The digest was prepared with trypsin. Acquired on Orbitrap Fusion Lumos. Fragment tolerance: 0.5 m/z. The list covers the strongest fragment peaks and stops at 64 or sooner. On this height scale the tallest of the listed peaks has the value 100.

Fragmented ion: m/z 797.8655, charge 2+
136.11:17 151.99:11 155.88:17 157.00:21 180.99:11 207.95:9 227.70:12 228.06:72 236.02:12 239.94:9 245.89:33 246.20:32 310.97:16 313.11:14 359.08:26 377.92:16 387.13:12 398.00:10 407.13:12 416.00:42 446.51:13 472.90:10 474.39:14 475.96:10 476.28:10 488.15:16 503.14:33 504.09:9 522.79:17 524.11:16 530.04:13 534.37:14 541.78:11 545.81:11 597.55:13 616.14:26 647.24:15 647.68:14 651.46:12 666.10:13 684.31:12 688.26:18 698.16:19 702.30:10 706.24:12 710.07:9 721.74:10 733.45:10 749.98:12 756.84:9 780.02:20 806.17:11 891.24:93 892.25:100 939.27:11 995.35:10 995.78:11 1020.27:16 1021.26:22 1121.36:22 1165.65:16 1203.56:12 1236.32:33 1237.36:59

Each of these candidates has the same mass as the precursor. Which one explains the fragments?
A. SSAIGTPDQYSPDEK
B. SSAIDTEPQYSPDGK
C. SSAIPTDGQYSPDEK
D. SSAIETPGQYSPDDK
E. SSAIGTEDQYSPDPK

It is B, SSAIDTEPQYSPDGK.

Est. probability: 99%
Assignments: 136.11 [imm(Y)], 157.00 [b2-H2O], 228.06 [b3-H2O], 245.89 [b3], 359.08 [b4], 398.00 [y4-H2O or y7++], 416.00 [y4], 503.14 [y5], 504.09 [y5 iso1], 666.10 [y6], 891.24 [y8], 1020.27 [y9], 1121.36 [y10], 1236.32 [y11]